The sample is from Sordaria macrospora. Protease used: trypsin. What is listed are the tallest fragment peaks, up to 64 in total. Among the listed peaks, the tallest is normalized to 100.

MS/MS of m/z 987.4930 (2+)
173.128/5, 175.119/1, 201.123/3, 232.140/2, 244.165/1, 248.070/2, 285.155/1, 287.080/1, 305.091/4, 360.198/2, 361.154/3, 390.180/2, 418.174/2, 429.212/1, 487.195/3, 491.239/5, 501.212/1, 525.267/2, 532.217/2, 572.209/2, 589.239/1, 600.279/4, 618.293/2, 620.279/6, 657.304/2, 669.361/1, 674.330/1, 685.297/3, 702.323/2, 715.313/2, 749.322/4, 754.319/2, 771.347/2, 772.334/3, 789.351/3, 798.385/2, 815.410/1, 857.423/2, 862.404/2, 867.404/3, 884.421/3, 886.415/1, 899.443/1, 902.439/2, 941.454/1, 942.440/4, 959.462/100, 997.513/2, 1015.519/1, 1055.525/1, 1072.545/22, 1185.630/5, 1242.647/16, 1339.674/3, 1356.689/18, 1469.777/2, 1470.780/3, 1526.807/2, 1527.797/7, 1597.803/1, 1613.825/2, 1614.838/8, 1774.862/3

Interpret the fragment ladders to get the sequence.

Since the precursor at m/z 987.4930 has charge 2+, its neutral mass is 1972.971 Da.

With water plus a proton (19.018) as the starting point, the y ladder from the C-terminus reads:
y1 175.119: +156.101 = R
y2 232.140: +57.021 = G
y3 360.198: +128.058 = Q
y4 491.239: +131.041 = M
y5 620.279: +129.040 = E
y6 749.322: +129.043 = E
y7 862.404: +113.082 = L/I
y8 959.462: +97.058 = P
y9 1072.545: +113.083 = L/I
y10 1185.630: +113.085 = L/I
y11 1242.647: +57.017 = G
y12 1356.689: +114.042 = N
y13 1469.777: +113.088 = L/I
y14 1526.807: +57.030 = G
y15 1613.825: +87.018 = S
Final y -> MH+: 360.15 = a gap, not read here

Stepping through the b ions from the N-terminus, beginning from a proton (1.007):
b2 201.123: +200.116 = a gap (could be L/I + S, or T + V, in either order)
b3 361.154: +160.031 = C(+57.02)
b(n) 618.293: +257.139 = a gap (could be E + K, or R + T, in either order)
b(n) 789.351: +171.058 = a gap (could be G + N, in either order)
b(n) 902.439: +113.088 = L/I
b(n) 1015.519: +113.080 = L/I

Result: {200.116}C(cam)SGLNGLLPLEEMQGR, incomplete where a mass is shown. Mass does not tell L from I, so L stands for either.

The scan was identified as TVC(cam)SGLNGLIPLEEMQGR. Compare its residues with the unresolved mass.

Gap 200.116 -> TV (200.116)
The peptide's calculated mass is 1972.971 Da.

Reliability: 0.99
Annotation: 175.119: y1, 232.140: y2, 360.198: y3, 491.239: y4, 620.279: y5, 749.322: y6, 862.404: y7, 959.462: y8, 1072.545: y9, 1185.630: y10, 1242.647: y11, 1356.689: y12, 1469.777: y13, 1526.807: y14, 1613.825: y15, 201.123: b2, 361.154: b3, 618.293: b6, 789.351: b8, 902.439: b9, 1015.519: b10, 941.454: y8-H2O, 942.440: y8-NH3, 1055.525: y9-NH3, 1339.674: y12-NH3, 487.195: b5-H2O, 600.279: b6-H2O, 715.313: b7-NH3, 771.347: b8-H2O, 772.334: b8-NH3, 884.421: b9-H2O, 997.513: b10-H2O, 173.128: a2, 248.070: int. C(cam)S, 285.155: int. GLN, 287.080: int. C(cam)SG-H2O, 305.091: int. C(cam)SG, 418.174: int. C(cam)SGL, 1470.780: y13 13C